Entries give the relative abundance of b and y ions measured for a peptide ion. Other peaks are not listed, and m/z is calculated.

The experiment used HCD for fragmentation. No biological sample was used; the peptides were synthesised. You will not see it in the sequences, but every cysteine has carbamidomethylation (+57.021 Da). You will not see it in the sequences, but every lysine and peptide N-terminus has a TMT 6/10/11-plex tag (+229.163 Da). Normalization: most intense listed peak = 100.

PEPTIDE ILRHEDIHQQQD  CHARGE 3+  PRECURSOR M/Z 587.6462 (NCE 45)
134.045 5 (y1) / 262.103 1 (y2) / 306.723 3 (b3(2+)) / 343.254 7 (b1) /
375.253 2 (b4(2+)) / 439.774 7 (b5(2+)) / 456.338 4 (b2) / 497.288 100 (b6(2+)) /
553.830 11 (b7(2+)) / 612.439 3 (b3) / 622.359 7 (b8(2+)) / 686.388 2 (b9(2+)) /
878.541 2 (b5) / 993.568 22 (b6) / 1106.652 4 (b7)

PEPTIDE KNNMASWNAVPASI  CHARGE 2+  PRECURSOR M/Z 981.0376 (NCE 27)
219.134 3 (y2) / 290.171 1 (y3) / 387.224 30 (y4) / 486.292 2 (y5) /
645.855 3 (b7(2+)) / 702.877 10 (b8(2+)) / 738.395 54 (b9(2+)) / 787.929 100 (b10(2+)) /
871.974 5 (b12(2+)) / 915.490 3 (b13(2+)) / 1017.592 1 (b5) / 1290.703 1 (b7) /
1404.746 1 (b8) / 1475.783 3 (b9) / 1574.851 10 (b10)

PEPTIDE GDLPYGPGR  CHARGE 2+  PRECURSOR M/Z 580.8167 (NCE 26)
175.119 14 (y1) / 287.192 4 (b1) / 329.193 3 (y3) / 386.215 6 (y4) /
402.219 100 (b2) / 515.303 26 (b3) / 612.355 2 (b4) / 646.331 23 (y6) /
759.415 91 (y7) / 775.419 30 (b5) / 832.440 31 (b6) / 874.442 3 (y8) /
986.514 12 (b8)

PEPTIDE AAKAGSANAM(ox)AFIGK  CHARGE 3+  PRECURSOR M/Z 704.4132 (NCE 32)
301.207 7 (b1) / 365.255 5 (b3(2+)) / 372.244 5 (b2) / 376.276 15 (y1) /
400.773 7 (b4(2+)) / 429.284 5 (b5(2+)) / 433.297 100 (y2) / 456.265 2 (y6(2+)) /
472.800 15 (b6(2+)) / 508.319 23 (b7(2+)) / 546.381 67 (y3) / 565.340 55 (b8(2+)) /
600.859 76 (b9(2+)) / 674.376 63 (b10(2+)) / 693.450 60 (y4) / 709.895 47 (b11(2+)) /
729.502 3 (b3) / 764.487 48 (y5) / 783.429 39 (b12(2+)) / 800.539 3 (b4) /
839.971 16 (b13(2+)) / 857.561 4 (b5) / 868.482 4 (b14(2+)) / 906.016 3 (y14(2+)) /
911.522 10 (y6) / 944.593 5 (b6) / 982.559 6 (y7) / 1015.630 6 (b7) /
1096.602 5 (y8) / 1129.673 10 (b8) / 1167.639 2 (y9) / 1200.710 8 (b9)

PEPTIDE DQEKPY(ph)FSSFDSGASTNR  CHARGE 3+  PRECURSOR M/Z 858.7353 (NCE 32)
175.119 21 (y1) / 289.162 3 (y2) / 345.197 26 (b1) / 390.210 2 (y3) /
473.256 6 (b2) / 477.242 6 (y4) / 480.282 100 (b4(2+)) / 528.808 4 (b5(2+)) /
548.279 3 (y5) / 602.298 19 (b3) / 605.300 7 (y6) / 650.323 9 (b6(2+)) /
692.332 53 (y7) / 723.857 12 (b7(2+)) / 767.373 3 (b8(2+)) / 807.359 14 (y8) /
808.325 8 (y14(2+)) / 810.889 2 (b9(2+)) / 884.423 4 (b10(2+)) / 941.937 40 (b11(2+)) /
954.428 7 (y9) / 959.556 7 (b4) / 986.954 13 (y15(2+)) / 1013.964 4 (b13(2+)) /
1041.460 6 (y10) / 1049.482 7 (b14(2+)) / 1115.504 5 (y17(2+)) / 1128.492 9 (y11) /
1143.522 2 (b16(2+)) / 1200.543 9 (b17(2+)) / 1275.560 5 (y12) / 1615.642 14 (y14)

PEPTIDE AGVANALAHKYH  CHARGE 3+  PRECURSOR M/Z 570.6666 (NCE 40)
156.077 100 (y1) / 301.207 7 (b1) / 319.140 11 (y2) / 338.703 3 (y3(2+)) /
358.229 8 (b2) / 407.232 9 (y4(2+)) / 442.751 6 (y5(2+)) / 457.297 31 (b3) /
517.801 3 (b9(2+)) / 528.334 26 (b4) / 642.377 55 (b5) / 676.398 21 (y3) /
696.430 4 (b10(2+)) / 713.414 51 (b6) / 813.457 11 (y4) / 826.498 19 (b7) /
884.494 12 (y5) / 897.536 18 (b8) / 997.578 2 (y6) / 1182.658 2 (y8) /
1253.695 1 (y9)

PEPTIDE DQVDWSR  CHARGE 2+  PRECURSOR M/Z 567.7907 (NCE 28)
175.119 12 (y1) / 345.197 12 (b1) / 448.230 100 (y3) / 687.351 88 (b4)